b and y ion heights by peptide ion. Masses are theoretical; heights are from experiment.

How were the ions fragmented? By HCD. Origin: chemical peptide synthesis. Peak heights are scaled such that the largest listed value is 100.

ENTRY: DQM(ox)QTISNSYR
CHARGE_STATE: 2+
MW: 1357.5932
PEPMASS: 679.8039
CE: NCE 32
M/Z	I(rel) [%]	Annotation
175.119	30	y_1
244.093	21	b_2
338.182	16	y_2
391.128	19	b_3
425.214	13	y_3
519.187	5	b_4
539.257	7	y_4
620.234	8	b_5
626.289	100	y_5
739.373	37	y_6
840.421	50	y_7
968.480	30	y_8
1115.515	22	y_9
$$$$

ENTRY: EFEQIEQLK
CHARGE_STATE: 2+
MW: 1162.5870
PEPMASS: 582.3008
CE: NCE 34
M/Z	I(rel) [%]	Annotation
147.113	45	y_1
260.197	50	y_2
277.118	29	b_2
315.695	3	y_5^2
388.255	38	y_3
406.161	3	b_3
517.298	100	y_4
534.219	3	b_4
630.382	93	y_5
647.304	2	b_5
758.441	47	y_6
887.483	64	y_7
1034.552	5	y_8
$$$$

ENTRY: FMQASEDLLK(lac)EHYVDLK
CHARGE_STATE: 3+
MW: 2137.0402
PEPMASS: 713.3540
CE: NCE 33
M/Z	I(rel) [%]	Annotation
147.113	44	y_1
260.197	100	y_2
279.116	23	b_2
375.224	28	y_3
407.175	20	b_3
474.292	14	y_4
478.212	5	b_4
552.290	6	y_8^2
608.832	8	y_9^2
637.356	20	y_5
665.374	11	y_10^2
722.888	11	y_11^2
774.414	33	y_6
787.409	6	y_12^2
830.925	22	y_13^2
866.444	23	y_14^2
903.457	32	y_7
930.473	8	y_15^2
995.993	2	y_16^2
1103.573	55	y_8
1216.657	33	y_9
1329.741	9	y_10
1444.768	11	y_11
1573.811	5	y_12
1660.843	8	y_13
$$$$

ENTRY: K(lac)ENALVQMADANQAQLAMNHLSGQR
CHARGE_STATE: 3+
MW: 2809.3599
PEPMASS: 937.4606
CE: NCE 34
M/Z	I(rel) [%]	Annotation
175.119	35	y_1
303.178	8	y_2
330.166	57	b_2
349.191	4	y_6^2
360.199	21	y_3
444.209	75	b_3
447.231	65	y_4
507.251	4	y_9^2
515.246	89	b_4
560.315	41	y_5
563.793	4	y_10^2
628.330	31	b_5
663.341	7	y_12^2
697.374	45	y_6
727.398	14	b_6
784.392	5	y_14^2
811.417	49	y_7
819.910	17	y_15^2
855.457	10	b_7
877.424	9	y_16^2
912.942	13	y_17^2
942.457	65	y_8
978.462	15	y_18^2
1013.495	100	y_9
1042.492	23	y_19^2
1057.504	4	b_19^2
1092.026	18	y_20^2
1126.579	88	y_10
1148.568	8	y_21^2
1254.637	69	y_11
1305.629	7	y_24^2
1325.674	62	y_12
1453.733	19	y_13
1567.776	30	y_14
1638.813	20	y_15
1753.840	12	y_16
1824.877	10	y_17
$$$$